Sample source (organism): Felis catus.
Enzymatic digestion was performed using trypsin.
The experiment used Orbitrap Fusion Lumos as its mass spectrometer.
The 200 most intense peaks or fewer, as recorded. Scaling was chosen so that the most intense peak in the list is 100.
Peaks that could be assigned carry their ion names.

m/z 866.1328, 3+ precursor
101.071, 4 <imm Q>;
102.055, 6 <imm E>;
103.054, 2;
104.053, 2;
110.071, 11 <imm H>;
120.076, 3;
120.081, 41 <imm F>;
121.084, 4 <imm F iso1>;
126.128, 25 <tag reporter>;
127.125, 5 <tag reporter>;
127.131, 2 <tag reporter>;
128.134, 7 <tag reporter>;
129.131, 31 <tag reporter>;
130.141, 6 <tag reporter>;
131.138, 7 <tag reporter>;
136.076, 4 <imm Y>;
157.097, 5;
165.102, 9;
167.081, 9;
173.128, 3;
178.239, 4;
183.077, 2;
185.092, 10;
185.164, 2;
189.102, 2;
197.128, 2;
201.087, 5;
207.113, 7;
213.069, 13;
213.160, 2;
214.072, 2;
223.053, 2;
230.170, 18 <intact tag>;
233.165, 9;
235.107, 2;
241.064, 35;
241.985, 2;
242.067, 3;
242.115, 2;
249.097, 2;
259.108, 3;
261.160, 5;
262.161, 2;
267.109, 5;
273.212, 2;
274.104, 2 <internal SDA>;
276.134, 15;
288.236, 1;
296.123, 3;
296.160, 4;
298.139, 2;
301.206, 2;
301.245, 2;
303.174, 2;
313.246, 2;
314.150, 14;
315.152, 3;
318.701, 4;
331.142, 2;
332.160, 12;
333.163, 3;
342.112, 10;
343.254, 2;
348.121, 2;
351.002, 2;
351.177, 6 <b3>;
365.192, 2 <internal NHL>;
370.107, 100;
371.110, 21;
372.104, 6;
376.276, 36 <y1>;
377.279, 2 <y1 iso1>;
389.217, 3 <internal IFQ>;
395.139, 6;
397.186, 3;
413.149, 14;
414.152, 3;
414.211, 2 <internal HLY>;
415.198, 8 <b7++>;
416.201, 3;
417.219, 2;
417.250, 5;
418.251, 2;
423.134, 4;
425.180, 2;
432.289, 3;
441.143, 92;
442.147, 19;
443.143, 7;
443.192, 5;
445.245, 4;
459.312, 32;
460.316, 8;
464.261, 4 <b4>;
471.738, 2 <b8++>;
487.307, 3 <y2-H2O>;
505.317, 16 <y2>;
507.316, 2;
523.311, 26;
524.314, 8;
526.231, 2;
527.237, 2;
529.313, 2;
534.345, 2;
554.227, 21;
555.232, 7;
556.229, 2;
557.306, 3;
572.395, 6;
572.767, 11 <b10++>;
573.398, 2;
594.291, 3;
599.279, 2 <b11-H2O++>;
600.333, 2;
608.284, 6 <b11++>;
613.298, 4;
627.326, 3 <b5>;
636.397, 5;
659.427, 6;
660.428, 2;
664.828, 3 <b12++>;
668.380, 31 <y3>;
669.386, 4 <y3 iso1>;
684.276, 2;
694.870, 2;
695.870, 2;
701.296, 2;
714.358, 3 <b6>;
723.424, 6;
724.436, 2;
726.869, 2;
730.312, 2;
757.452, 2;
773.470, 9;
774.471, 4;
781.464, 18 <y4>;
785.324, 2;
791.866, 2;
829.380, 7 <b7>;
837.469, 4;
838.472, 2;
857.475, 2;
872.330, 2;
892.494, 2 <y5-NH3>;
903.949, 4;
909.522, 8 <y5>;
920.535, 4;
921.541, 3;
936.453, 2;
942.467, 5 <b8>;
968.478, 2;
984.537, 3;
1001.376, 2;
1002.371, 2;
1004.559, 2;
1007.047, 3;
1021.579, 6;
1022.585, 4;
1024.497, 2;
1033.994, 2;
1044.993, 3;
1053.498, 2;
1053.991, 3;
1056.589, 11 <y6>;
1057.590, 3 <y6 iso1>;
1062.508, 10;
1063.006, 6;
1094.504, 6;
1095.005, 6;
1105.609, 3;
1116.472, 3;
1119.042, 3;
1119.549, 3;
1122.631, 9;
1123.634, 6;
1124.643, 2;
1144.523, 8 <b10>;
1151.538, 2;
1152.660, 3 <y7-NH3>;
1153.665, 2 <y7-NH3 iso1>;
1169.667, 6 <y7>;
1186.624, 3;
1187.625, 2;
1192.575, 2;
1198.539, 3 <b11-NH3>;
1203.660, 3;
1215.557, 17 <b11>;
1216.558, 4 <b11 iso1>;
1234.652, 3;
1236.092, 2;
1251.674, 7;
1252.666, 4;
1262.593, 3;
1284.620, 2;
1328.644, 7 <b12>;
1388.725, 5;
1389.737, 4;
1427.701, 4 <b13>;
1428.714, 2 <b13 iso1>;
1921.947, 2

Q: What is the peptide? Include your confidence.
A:
1. VNHLYSDLSDALVIFQLYEK(+229.16) (0.99)

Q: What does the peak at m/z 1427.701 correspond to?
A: The signal at m/z 1427.701 corresponds to b13, namely the first 13 residues (VNHLYSDLSDALV), charge 1+.

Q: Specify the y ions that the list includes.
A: y1, y2, y3, y4, y5, y6 and y7.